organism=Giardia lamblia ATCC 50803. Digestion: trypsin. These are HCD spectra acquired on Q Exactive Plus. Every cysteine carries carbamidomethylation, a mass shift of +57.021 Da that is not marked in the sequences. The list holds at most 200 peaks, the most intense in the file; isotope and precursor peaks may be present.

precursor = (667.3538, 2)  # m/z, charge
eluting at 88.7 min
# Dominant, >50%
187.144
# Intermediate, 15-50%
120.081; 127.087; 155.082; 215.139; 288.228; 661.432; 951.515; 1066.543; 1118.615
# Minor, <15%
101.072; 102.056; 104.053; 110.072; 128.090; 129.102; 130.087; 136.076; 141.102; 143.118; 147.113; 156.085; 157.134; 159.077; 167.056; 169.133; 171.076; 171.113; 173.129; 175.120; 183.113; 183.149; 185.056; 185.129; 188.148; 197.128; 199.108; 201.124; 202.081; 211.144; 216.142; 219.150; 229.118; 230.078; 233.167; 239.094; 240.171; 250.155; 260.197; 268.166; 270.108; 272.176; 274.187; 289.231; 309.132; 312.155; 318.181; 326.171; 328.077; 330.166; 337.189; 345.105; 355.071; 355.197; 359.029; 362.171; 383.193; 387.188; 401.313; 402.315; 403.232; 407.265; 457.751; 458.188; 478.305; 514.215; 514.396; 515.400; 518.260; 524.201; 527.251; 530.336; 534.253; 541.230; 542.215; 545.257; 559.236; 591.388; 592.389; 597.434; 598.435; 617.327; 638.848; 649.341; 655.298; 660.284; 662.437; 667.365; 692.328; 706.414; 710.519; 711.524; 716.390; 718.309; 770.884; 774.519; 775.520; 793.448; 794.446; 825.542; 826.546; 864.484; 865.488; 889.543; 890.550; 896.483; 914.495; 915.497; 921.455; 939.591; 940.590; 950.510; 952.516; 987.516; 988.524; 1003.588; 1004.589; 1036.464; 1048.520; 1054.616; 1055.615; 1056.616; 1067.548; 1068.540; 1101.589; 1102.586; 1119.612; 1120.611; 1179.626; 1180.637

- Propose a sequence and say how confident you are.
  GPLDSASDLAFLK
Confidence: 0.99

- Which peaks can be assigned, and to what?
  147.113 [y1]; 260.197 [y2]; 407.265 [y3]; 478.305 [y4]; 591.388 [y5]; 706.414 [y6]; 793.448 [y7]; 864.484 [y8]; 951.515 [y9]; 1066.543 [y10]; 1179.626 [y11]; 638.848 [y12(2+)]; 155.082 [b2]; 268.166 [b3]; 383.193 [b4]; 129.102 [y1-H2O]; 130.087 [y1-NH3]; 250.155 [b3-H2O]; 127.087 [a2]; 240.171 [a3]; 355.197 [a4]; 326.171 [internal PLD]; 387.188 [internal LDSA]; 120.081 [immonium F]; 128.090 [a2 isotope]; 156.085 [b2 isotope]; 592.389 [y5 isotope]; 794.446 [y7 isotope]; 865.488 [y8 isotope]; 952.516 [y9 isotope]; 1067.548 [y10 isotope]; 1180.637 [y11 isotope]

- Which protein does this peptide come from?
  Uridine nucleosidase (GL50803_0013272, A8BRI9, Giardia intestinalis), residues 77 to 89.

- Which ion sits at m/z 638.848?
  The ion y12(2+) gives the peak at m/z 638.848; it corresponds to the last 12 residues (PLDSASDLAFLK), charge 2+.

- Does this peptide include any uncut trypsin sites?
  There are none.